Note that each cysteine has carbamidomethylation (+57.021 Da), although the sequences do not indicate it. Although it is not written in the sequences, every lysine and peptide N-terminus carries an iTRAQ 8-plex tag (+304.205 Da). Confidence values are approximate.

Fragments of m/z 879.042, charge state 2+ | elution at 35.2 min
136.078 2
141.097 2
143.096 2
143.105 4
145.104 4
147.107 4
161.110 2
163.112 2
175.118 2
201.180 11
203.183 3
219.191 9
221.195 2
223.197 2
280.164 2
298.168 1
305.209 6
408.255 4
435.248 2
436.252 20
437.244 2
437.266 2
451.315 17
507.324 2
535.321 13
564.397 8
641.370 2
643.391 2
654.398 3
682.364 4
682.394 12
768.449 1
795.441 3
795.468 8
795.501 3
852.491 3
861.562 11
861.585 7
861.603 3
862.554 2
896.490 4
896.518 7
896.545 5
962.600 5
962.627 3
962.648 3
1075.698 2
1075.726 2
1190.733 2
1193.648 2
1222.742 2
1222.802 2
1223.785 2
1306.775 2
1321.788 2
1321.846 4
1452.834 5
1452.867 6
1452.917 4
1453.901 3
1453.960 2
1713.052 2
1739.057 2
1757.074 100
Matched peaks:
451.315 → y1 +K
564.397 → y2 +I
861.562 → y5 +PTV
962.627 → y6 +T
1075.698 → y7 +L
1321.846 → y9 +VF
436.252 → b1 +M
535.321 → b2 +V
682.394 → b3 +F
795.468 → b4 +L
896.518 → b5 +T
1306.775 → b9
408.255 → a1
507.324 → a2
654.398 → a3
1757.074 → p
305.209 → tag ion
Hits:
1. MVFLTPTVIK 99%
Modifications: only the fixed ones; Calculated monoisotopic mass: 1756.0782 Da; Intensity explained: 60%; Bonds covered: 7 of 9

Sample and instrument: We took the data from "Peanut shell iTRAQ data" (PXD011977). organism=Arachis hypogaea. Recorded for this sample: run type: fraction series; material: shell; extract: high-pH reversed-phase peptide fraction; itraq channels: mixed treatment conditions. The protease used was trypsin. Which instrument? TripleTOF 5600.